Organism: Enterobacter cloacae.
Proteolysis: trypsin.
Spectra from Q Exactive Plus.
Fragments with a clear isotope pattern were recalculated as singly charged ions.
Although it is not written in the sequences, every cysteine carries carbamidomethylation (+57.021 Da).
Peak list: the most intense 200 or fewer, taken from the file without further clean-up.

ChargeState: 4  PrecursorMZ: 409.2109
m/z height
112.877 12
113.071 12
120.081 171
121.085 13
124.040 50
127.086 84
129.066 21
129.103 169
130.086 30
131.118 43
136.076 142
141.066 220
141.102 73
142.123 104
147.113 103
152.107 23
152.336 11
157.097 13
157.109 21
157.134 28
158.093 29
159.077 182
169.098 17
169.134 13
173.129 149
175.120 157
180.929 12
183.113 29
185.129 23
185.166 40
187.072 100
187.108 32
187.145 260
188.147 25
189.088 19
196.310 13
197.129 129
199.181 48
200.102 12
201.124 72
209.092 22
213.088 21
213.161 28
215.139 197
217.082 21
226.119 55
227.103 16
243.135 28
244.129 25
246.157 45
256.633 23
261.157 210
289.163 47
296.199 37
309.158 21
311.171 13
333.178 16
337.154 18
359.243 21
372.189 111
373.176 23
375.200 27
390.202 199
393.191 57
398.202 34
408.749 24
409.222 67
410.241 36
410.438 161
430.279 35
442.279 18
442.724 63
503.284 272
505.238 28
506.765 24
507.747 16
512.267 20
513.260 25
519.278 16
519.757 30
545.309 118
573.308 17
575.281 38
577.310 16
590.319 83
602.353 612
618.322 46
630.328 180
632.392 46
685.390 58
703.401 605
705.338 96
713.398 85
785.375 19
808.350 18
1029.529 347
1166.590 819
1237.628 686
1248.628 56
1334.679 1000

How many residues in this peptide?
Its length is 14 residues.

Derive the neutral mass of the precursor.
The expression (m/z − 1.00728) × 4 evaluates to 1632.814 Da.

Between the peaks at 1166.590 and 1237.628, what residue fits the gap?
It works out to 71.038, which fits alanine (A) (residue mass 71.037).

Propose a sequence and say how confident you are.
GEIPAHCRPQELAR, probability 0.99

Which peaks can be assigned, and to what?
157.109 [y_1-H2O], 158.093 [y_1-NH3], 159.077 [a_2], 175.120 [y_1], 187.072 [b_2], 246.157 [y_2], 359.243 [y_3], 575.281 [y_9-NH3²⁺], 713.398 [y_6], 1029.529 [y_8], 1166.590 [y_9], 1237.628 [y_10], 1334.679 [y_11]